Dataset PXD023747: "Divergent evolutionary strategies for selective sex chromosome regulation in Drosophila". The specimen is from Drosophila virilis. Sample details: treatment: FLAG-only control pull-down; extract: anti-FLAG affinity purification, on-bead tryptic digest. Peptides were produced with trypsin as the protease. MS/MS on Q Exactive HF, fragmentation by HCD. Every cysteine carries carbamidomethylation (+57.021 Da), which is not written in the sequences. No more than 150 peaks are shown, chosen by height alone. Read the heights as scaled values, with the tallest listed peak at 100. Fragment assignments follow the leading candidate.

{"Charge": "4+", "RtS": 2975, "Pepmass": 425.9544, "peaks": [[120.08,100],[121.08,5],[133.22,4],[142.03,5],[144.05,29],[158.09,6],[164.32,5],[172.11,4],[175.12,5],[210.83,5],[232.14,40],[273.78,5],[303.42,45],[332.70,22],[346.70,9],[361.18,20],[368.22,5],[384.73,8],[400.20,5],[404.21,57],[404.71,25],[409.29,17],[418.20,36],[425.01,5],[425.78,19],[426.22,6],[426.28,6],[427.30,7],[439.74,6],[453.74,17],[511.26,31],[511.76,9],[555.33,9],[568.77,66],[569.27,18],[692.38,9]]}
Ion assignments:
m/z 175.12: y_1 +R
m/z 232.14: y_2 +G
m/z 361.18: y_3 +E
m/z 418.20: y_4 +G
m/z 555.33: b_5
m/z 692.38: b_6 +H
m/z 346.70: b_6²⁺
m/z 404.21: b_7²⁺ +D
m/z 453.74: b_8²⁺ +V
m/z 511.26: b_9²⁺ +D
m/z 568.77: b_10²⁺ +D
m/z 158.09: y_1-NH3
m/z 400.20: y_4-H2O
m/z 120.08: Imm-F
m/z 121.08: Imm-F+i
m/z 404.71: b_7²⁺+i
m/z 511.76: b_9²⁺+i
m/z 569.27: b_10²⁺+i
Likeliest peptide: GLRVEHDVDDFGEGR (99%)
Modified residues: none; Chemical formula: C71H109N23O26; Theoretical neutral mass: 1699.7914 Da; Cleavages seen: 10 of 14; Protein match: U4/U6.U5 tri-snRNP-associated protein 1 (Dvir\GJ17470, B4LQI3); Protein positions: 430-444; Organism: Drosophila virilis; Precursor neutral mass: 1699.788 Da; Order not shown by the fragments: G1-E5